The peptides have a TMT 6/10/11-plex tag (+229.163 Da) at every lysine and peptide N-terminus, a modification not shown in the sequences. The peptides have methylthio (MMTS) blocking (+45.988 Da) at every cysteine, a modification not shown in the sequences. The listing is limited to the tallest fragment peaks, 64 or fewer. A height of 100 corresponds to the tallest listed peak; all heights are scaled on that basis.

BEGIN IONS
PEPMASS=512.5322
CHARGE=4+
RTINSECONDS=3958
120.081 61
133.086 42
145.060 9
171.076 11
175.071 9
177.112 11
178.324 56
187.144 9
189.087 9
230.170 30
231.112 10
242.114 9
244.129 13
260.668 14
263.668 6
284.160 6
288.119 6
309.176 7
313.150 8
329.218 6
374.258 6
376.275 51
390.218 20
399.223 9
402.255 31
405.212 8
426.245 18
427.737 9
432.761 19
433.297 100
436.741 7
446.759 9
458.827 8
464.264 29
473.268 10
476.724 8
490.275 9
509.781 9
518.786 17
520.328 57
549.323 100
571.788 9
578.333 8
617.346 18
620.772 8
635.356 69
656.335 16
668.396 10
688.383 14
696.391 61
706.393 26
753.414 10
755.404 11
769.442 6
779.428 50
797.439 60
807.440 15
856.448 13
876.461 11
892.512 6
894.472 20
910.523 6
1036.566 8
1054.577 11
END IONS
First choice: TAFFTISGVSTADSGK
Conf.: 0.99
Mods: only the fixed ones; Calculated monoisotopic mass: 2046.1039 Da; Precursor mass error: -2.1 ppm; Bonds covered: 13 of 15; Protein match: Myomesin-1 (Myom1, Q62234); Residues: 1610-1625; Order not shown by the fragments: T1-A2, S7-G8
Annotated peaks: immonium F 120.081, int. SG 145.060, int. ST-H2O 171.076, int. ST 189.087, intact tag 230.170, int. SGV 244.129, y3^2 260.668, int. TAD 288.119, y4-H2O^2 309.176, a2 374.258, y1 376.275, b2 402.255, y2 433.297, y3 520.328, b3 549.323, y4-H2O 617.346, y4 635.356, a4 668.396, y5-H2O 688.383, b4 696.391, y5 706.393, a5 769.442, b5-H2O 779.428, b5 797.439, y6 807.440, y7-H2O 876.461, b6-H2O 892.512, y7 894.472, b6 910.523, b8-H2O 1036.566, b8 1054.577

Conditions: Taxon: Mus musculus. The proteins were cleaved with trypsin. These spectra were measured on Orbitrap Fusion Lumos.